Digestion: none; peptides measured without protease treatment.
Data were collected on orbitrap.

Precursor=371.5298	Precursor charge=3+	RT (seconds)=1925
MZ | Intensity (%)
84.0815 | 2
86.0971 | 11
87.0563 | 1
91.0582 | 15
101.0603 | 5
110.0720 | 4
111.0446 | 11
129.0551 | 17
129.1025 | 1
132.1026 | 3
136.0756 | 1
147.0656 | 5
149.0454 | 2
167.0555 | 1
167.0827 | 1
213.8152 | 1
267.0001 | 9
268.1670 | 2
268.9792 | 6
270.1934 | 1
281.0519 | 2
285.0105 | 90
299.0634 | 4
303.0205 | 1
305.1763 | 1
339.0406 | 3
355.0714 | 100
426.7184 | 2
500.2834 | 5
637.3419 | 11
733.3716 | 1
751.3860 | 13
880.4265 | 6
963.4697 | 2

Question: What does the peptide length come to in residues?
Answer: It contains 9 residues.

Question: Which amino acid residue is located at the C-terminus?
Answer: Leucine or isoleucine (L/I)

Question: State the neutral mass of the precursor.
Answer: 1111.568 Da. Working: subtract the proton mass 1.00728 from the m/z, then multiply by 3.

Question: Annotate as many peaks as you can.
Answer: 132.1026 -> y1, 270.1934 -> b2, 500.2834 -> b4, 637.3419 -> b5, 751.3860 -> b6, 880.4265 -> b7, 733.3716 -> b6-H2O, 963.4697 -> b8-H2O, 86.0971 -> imm L/I, 87.0563 -> imm N, 110.0720 -> imm H

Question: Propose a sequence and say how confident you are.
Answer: RLTEHNETI, 0.99

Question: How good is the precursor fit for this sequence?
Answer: Compared with the calculated m/z (371.5280), the error amounts to +4.8 ppm.